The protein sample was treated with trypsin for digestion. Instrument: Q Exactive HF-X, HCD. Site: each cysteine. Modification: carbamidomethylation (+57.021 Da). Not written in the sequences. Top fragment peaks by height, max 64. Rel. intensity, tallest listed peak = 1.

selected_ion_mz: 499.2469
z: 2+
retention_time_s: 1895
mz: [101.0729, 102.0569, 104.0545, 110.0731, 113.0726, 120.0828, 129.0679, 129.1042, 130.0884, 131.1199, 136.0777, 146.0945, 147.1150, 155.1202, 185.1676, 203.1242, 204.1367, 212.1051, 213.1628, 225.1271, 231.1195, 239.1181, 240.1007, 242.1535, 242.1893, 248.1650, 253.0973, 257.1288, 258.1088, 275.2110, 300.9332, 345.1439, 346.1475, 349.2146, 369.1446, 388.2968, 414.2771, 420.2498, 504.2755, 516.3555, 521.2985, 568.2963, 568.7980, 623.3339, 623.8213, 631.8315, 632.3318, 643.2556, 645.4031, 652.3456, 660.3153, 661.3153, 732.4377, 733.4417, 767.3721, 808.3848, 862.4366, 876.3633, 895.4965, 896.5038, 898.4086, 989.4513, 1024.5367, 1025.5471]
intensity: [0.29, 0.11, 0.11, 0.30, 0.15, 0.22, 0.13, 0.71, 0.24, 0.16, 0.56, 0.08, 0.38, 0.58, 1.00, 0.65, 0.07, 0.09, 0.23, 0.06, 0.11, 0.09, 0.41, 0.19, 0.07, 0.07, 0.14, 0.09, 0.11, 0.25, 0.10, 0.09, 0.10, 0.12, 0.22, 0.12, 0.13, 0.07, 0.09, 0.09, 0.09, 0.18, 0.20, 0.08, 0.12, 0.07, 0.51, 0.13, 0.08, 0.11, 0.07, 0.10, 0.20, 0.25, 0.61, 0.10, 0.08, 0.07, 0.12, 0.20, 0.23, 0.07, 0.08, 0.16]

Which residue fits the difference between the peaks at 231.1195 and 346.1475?
It works out to 115.0280, which fits aspartate (D) (residue mass 115.0269).

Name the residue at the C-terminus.
Lysine, symbol K.

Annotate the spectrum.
{"104.0545": "imm. M", "129.1042": "y1-H2O", "130.0884": "y1-NH3", "147.1150": "y1", "203.1242": "a2", "231.1195": "b2", "248.1650": "y2", "346.1475": "b3", "349.2146": "y3", "420.2498": "y4", "504.2755": "y5-NH3", "521.2985": "y5", "652.3456": "y6", "767.3721": "y7", "898.4086": "y8"}

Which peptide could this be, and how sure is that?
1. VMDMTATTK: 99%

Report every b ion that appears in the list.
b2 and b3.